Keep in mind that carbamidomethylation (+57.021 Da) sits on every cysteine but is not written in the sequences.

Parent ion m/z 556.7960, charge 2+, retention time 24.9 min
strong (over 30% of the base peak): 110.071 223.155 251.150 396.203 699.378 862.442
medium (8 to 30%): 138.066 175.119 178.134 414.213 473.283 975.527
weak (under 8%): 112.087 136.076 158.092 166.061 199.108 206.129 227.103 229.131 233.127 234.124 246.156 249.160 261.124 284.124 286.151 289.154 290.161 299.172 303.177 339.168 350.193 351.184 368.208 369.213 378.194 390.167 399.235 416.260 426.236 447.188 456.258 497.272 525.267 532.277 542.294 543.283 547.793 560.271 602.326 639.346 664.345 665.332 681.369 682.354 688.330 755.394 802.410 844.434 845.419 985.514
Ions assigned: y1 +R at 175.12, y2 +A at 246.16, y3 +G at 303.18, y4 +I at 416.26, y5 +G at 473.28, y6 +E at 602.33, y7 +P at 699.38, y7++ at 350.19, y8 +Y at 862.44, y9 +L at 975.53, b2 +HL at 251.15, b3 +Y at 414.21, y1-NH3 at 158.09, y2-NH3 at 229.13, y3-NH3 at 286.15, y4-NH3 at 399.24, y5-NH3 at 456.26, y7-H2O at 681.37, y7-NH3 at 682.35, y8-H2O at 844.43, y8-NH3 at 845.42, b3-H2O at 396.20, a2 at 223.16, parent-H2O++ at 547.79, internal-PE-CO at 199.11, internal-PE at 227.10, internal-YP-CO at 233.13, internal-YP at 261.12, internal-PEG at 284.12, internal-GIGA at 299.17, internal-YPE at 390.17, internal-YPEG at 447.19, internal-PEGIGA at 525.27, imm H at 110.07, imm R-NH3 at 112.09, imm Y at 136.08
Potential peptides:
#1 HLYPEGIGAR | firm
Mods: none
Precursor error: +0.0 ppm
Explained intensity: 89%
Stretches of unproven order: none

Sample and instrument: Sample conditions: run type: standard. The data were collected using HCD fragmentation. Material: synthetic peptides.